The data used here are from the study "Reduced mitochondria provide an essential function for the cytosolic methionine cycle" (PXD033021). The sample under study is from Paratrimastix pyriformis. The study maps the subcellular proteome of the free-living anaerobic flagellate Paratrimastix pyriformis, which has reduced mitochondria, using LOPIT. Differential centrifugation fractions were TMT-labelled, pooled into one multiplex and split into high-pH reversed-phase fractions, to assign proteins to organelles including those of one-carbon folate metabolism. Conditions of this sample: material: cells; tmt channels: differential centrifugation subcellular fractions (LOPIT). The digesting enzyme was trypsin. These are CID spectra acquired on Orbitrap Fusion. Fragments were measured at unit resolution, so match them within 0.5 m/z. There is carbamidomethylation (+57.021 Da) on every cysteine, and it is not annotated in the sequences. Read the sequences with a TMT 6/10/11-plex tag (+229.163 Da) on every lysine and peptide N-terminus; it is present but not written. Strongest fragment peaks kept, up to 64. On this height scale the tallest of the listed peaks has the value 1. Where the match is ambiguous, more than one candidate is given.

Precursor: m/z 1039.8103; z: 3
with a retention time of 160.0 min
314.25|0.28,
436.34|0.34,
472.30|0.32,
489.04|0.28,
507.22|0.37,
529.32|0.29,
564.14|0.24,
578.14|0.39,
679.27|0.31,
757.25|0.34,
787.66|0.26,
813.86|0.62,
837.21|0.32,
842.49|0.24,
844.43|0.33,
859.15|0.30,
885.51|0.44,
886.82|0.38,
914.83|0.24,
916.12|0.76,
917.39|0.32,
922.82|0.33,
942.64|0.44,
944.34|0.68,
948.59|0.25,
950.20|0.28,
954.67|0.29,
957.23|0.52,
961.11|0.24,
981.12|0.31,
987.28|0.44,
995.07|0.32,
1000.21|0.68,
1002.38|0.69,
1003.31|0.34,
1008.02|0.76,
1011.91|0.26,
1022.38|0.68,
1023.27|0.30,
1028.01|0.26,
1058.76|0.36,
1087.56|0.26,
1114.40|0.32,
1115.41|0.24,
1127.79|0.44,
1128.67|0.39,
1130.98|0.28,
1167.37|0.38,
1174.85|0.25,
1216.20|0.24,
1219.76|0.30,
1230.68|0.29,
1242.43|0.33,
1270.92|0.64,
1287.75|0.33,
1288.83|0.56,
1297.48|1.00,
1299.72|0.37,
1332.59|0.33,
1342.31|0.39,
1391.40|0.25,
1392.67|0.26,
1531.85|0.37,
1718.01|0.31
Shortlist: {"LADELNLEDECWLGDLCYTAATCR": "firm"}
Elemental formula: C129[13C]4H206N33[15N]O46S3
Calculated mass: 3116.4092 Da
Backbone bonds with an ion: 13 of 23
Taxon: Paratrimastix pyriformis
Order taken from the database: L1-D3, E4-N6, L7-E8, D9-C11, D15-L16, T22-R24
Matched peaks: y_3 at 436.34 | y_4 at 507.22 | b_3 at 529.32 | y_5 at 578.14 | y_6 at 679.27 | y_7 at 842.49 | b_6 at 885.51 | b_13++ at 916.12 | b_14++ at 944.34 | y_8 at 1002.38 | y_8 13C at 1003.31 | b_16++ at 1058.76 | b_8 at 1127.79 | b_8 13C at 1128.67 | y_10 or y_20++ at 1230.68 | b_19++ at 1270.92 | y_11 at 1287.75 | b_21-H2O++ at 1332.59 | b_11 at 1531.85 | b_12 at 1718.01